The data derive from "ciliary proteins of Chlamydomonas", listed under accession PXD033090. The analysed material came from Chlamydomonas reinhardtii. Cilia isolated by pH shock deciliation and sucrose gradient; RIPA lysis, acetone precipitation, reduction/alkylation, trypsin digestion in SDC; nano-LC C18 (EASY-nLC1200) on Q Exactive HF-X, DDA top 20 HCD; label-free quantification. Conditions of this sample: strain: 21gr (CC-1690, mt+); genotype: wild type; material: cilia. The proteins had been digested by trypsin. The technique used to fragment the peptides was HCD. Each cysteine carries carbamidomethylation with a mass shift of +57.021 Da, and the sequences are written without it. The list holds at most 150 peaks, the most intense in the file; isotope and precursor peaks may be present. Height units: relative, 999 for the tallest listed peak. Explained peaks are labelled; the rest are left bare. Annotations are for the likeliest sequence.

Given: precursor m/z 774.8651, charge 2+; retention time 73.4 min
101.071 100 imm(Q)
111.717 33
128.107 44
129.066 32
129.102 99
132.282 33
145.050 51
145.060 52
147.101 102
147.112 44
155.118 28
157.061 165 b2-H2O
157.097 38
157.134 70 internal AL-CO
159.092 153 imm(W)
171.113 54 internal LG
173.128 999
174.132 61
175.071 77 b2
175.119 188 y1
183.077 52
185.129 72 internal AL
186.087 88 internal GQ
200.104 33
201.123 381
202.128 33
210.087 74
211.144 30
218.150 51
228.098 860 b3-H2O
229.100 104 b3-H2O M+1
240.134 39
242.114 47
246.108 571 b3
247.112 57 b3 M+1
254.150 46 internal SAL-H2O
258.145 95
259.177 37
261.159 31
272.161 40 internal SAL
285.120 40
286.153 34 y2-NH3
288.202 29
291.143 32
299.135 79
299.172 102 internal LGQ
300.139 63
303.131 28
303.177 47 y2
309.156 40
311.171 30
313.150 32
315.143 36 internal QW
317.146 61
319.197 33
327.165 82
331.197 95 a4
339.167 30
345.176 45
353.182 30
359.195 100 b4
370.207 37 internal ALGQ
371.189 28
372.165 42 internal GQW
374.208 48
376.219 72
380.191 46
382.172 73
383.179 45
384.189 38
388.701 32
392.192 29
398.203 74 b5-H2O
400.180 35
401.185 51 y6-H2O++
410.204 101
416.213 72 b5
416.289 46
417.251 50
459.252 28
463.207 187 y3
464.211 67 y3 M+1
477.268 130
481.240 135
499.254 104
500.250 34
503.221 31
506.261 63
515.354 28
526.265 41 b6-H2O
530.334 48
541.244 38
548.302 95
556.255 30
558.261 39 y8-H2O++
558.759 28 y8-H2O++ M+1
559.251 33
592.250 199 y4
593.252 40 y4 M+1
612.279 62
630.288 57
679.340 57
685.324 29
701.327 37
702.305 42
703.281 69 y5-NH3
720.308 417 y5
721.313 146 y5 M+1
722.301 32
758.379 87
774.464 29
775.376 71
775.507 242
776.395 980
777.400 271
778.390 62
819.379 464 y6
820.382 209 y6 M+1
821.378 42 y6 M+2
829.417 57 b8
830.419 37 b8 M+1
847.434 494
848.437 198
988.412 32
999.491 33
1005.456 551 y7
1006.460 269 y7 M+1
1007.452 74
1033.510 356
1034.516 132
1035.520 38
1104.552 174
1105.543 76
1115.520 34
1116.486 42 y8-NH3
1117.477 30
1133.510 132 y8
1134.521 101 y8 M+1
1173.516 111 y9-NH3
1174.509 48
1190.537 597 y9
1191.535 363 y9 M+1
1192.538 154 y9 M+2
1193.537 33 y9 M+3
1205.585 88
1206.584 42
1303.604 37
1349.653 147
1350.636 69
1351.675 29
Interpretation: SSALGQWVQECQR (prob. 99%)
Modified residues: only the fixed ones
Molecular formula: C64H101N21O22S
Calculated mass: 1547.7151 Da
Precursor error: +0.4 ppm
Share of listed intensity explained: 47%
Bonds covered: 11 of 12